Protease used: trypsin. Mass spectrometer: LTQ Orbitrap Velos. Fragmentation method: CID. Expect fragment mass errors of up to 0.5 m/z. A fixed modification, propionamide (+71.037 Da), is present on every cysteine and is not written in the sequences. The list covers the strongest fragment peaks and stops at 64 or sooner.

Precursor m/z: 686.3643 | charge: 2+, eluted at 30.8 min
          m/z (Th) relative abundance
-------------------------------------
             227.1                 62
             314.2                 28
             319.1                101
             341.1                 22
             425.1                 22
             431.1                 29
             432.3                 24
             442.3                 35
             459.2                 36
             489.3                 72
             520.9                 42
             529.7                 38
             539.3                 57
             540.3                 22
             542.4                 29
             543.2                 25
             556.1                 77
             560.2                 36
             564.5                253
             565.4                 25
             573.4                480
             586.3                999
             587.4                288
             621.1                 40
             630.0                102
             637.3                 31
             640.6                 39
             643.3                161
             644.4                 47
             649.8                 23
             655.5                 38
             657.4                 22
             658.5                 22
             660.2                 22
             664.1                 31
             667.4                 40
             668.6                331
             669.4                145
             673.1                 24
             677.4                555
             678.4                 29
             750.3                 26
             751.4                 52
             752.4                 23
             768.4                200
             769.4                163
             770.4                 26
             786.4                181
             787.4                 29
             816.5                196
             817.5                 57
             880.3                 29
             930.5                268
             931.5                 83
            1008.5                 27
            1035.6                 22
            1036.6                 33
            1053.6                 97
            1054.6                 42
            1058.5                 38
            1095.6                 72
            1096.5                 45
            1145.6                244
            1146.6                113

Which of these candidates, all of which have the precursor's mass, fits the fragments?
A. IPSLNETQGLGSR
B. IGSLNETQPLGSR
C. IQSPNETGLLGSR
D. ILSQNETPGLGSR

Candidate D: ILSQNETPGLGSR.

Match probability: 0.99
Fragment assignments: {"227.1": "b2", "314.2": "b3", "319.1": "y3", "425.1": "b4-NH3", "442.3": "b4", "489.3": "y5", "529.7": "y10²⁺", "539.3": "b5-NH3", "540.3": "b5-NH3+i", "564.5": "y11-H2O²⁺", "573.4": "y11²⁺", "586.3": "y6", "587.4": "y6+i", "630.0": "y12²⁺", "667.4": "b6-H2O", "677.4": "prec-H2O²⁺", "768.4": "b7-H2O", "786.4": "b7", "787.4": "b7+i", "816.5": "y8", "817.5": "y8+i", "930.5": "y9", "931.5": "y9+i", "1035.6": "b10-H2O", "1036.6": "b10-NH3", "1053.6": "b10", "1054.6": "b10+i", "1058.5": "y10", "1145.6": "y11", "1146.6": "y11+i"}